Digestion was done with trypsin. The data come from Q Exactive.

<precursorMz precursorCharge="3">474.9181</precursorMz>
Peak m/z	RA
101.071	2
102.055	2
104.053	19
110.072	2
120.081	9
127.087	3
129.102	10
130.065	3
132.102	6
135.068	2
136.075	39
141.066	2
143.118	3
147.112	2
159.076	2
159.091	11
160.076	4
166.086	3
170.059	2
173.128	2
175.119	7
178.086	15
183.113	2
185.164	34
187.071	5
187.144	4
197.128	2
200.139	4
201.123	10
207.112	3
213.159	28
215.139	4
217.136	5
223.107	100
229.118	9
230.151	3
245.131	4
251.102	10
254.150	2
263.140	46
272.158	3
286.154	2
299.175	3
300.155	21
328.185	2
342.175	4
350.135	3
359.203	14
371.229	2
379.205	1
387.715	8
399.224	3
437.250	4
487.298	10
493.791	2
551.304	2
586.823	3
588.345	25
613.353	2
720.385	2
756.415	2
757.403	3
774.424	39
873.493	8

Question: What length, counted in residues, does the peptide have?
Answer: 12 residues.

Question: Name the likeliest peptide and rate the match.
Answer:
  SYADLVWTKPSR, probability 99%

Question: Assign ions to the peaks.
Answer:
a2	223.107
y6	774.424
imm. Y	136.075
internal LV-CO	185.164
internal LV	213.159
y5	588.345
internal ADL	300.155
y3	359.203
imm. W	159.091
internal DL-CO	201.123
y4	487.298
b2	251.102
internal DL	229.118
y7	873.493
y6++	387.715
y1	175.119
internal AD	187.071
y3-NH3	342.175
y7++	437.250
internal ADLV	399.224
y10++	586.823
internal YAD	350.135
internal TK	230.151
y6-NH3	757.403
internal AD-CO	159.076
y6-H2O	756.415
y8++	493.791
internal VW	286.154
internal DLV	328.185
y9++	551.304
y6-NH3++	379.205